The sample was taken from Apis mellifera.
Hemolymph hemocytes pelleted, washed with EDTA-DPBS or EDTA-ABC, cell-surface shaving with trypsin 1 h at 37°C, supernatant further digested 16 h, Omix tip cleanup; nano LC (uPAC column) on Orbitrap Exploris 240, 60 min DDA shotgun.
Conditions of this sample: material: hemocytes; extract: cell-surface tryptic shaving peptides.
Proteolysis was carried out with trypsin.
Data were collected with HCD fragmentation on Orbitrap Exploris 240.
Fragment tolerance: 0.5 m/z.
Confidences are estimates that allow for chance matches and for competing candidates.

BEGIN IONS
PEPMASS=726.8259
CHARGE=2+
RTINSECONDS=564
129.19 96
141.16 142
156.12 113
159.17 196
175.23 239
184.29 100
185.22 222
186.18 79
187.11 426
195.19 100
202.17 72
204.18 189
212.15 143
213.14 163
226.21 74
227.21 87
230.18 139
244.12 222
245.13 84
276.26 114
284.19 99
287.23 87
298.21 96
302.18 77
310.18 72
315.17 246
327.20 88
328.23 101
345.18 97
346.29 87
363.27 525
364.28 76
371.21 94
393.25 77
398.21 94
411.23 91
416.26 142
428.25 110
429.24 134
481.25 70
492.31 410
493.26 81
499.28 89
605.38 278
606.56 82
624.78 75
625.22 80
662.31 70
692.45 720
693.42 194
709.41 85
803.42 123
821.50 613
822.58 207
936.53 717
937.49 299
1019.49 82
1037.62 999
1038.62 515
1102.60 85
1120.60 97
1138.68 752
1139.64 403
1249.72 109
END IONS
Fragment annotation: y1 at 175.23 | y2 at 276.26 | y3 at 363.27 | y4 at 492.31 | y5 at 605.38 | y6 at 692.45 | y7 at 821.50 | y7^2 at 411.23 | y8 at 936.53 | y9 at 1037.62 | y10 at 1138.68 | b2 at 187.11 | b3 at 315.17 | b4 at 416.26 | y3-H2O at 345.18 | y7-H2O at 803.42 | y10-H2O at 1120.60 | y11-H2O^2 at 624.78 | b3-NH3 at 298.21 | b4-H2O at 398.21 | b5-H2O at 499.28 | a2 at 159.17 | a3 at 287.23 | y3 M+1 at 364.28 | y4 M+1 at 493.26 | y5 M+1 at 606.56 | y6 M+1 at 693.42 | y7 M+1 at 822.58 | y8 M+1 at 937.49 | y9 M+1 at 1038.62 | y10 M+1 at 1139.64
Putative IDs:
1) ADQTTDESLESTR	99%
Elemental formula: C56H93N17O28; Cleavages seen: 11 of 12; Protein match: Synaptosomal-associated protein (LOC411114, A0A7M7GVB5); Residues: 26-38; Neutral mass: 1451.637 Da; Stretches of unproven order: A1-D2